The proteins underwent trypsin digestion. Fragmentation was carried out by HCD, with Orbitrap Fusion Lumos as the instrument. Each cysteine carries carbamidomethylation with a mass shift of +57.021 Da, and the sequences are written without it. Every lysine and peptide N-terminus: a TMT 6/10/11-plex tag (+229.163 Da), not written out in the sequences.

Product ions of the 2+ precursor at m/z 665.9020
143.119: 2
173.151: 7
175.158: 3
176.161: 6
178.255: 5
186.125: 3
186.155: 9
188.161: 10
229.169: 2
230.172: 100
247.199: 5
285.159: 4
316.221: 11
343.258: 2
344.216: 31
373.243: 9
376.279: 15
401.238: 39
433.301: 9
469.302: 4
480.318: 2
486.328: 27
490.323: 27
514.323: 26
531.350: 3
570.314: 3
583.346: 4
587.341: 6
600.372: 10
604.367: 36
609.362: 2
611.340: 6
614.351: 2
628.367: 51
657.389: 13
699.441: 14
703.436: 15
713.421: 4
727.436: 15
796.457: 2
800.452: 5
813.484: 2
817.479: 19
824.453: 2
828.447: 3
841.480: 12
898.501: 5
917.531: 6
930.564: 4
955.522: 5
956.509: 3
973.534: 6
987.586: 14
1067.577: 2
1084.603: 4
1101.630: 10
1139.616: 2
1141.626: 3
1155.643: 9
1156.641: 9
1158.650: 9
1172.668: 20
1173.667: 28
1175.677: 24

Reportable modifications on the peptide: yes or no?
Negative.

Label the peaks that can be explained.
376.279 is y1 +K, 433.301 is y2 +G, 490.323 is y3 +G, 604.367 is y4 +N, 703.436 is y5 +V, 817.479 is y6 +N, 930.564 is y7 +L, 987.586 is y8 +G, 344.216 is b1 +N, 401.238 is b2 +G, 514.323 is b3 +L, 628.367 is b4 +N, 727.436 is b5 +V, 841.480 is b6 +N, 898.501 is b7 +G, 955.522 is b8 +G, 587.341 is y4-17, 800.452 is y6-17, 611.340 is b4-17, 824.453 is b6-17, 316.221 is a1, 373.243 is a2, 486.328 is a3, 600.372 is a4, 699.441 is a5, 813.484 is a6, 657.389 is p-17^2, 285.159 is internal GLN, 230.172 is tag ion

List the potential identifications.
NGLNVNGGK
Certainty: almost certain
Lower-ranked matches: n/a